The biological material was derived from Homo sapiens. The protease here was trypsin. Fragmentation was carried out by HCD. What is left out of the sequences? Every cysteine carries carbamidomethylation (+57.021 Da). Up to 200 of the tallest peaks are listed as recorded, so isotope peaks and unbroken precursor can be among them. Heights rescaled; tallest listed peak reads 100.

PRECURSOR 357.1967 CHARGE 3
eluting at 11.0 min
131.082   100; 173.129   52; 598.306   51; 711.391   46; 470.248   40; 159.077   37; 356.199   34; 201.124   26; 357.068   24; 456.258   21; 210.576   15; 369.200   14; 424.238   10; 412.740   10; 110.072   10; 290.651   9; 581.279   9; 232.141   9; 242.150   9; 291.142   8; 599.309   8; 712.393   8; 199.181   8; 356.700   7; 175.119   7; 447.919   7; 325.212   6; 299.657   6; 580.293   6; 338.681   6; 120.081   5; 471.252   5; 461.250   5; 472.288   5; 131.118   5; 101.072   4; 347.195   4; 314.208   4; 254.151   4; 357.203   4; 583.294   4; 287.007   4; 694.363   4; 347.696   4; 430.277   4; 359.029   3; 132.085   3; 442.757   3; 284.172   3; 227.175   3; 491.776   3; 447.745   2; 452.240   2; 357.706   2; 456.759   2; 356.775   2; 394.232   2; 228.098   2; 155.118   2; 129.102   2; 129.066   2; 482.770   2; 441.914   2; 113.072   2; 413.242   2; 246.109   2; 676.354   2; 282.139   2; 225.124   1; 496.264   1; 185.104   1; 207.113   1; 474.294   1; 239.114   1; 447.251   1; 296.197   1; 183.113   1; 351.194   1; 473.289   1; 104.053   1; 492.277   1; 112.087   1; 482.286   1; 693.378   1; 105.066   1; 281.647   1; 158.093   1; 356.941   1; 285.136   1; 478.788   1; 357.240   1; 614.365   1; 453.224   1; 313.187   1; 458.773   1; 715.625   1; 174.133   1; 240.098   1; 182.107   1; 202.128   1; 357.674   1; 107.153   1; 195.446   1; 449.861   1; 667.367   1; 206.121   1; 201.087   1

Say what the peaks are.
[(175.119, "y1 +R"), (232.141, "y2 +G"), (369.200, "y3 +H"), (185.104, "y3²⁺"), (470.248, "y4 +T"), (598.306, "y5 +Q"), (299.657, "y5²⁺"), (711.391, "y6 +L"), (412.740, "y7²⁺ +L"), (456.258, "y8²⁺ +S"), (491.776, "y9²⁺ +A"), (159.077, "b2 +SA"), (246.109, "b3 +S"), (158.093, "y1-NH3"), (452.240, "y4-H2O"), (453.224, "y4-NH3"), (580.293, "y5-H2O"), (581.279, "y5-NH3"), (290.651, "y5-H2O²⁺"), (291.142, "y5-NH3²⁺"), (693.378, "y6-H2O"), (694.363, "y6-NH3"), (347.195, "y6-H2O²⁺"), (447.251, "y8-H2O²⁺"), (447.745, "y8-NH3²⁺"), (482.770, "y9-H2O²⁺"), (228.098, "b3-H2O"), (131.082, "a2"), (351.194, "precursor-H2O³⁺"), (173.129, "internal-SL-CO"), (183.113, "internal-SL-H2O"), (199.181, "internal-LL-CO"), (201.124, "internal-SL"), (227.175, "internal-LL"), (239.114, "internal-TH"), (242.150, "internal-LQ"), (296.197, "internal-SLL-H2O"), (314.208, "internal-SLL"), (101.072, "immonium Q"), (110.072, "immonium H"), (112.087, "immonium R-NH3"), (132.085, "a2 M+1"), (174.133, "internal-SL-CO M+1"), (202.128, "internal-SL M+1"), (347.696, "y6-H2O²⁺ M+1"), (413.242, "y7²⁺ M+1"), (456.759, "y8²⁺ M+1"), (471.252, "y4 M+1"), (492.277, "y9²⁺ M+1"), (599.309, "y5 M+1"), (712.393, "y6 M+1")]

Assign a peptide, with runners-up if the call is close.
SASLLQTHGR (very strong, 99%)

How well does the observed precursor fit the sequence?
Against the calculated m/z of 357.1965, the error is +0.6 ppm.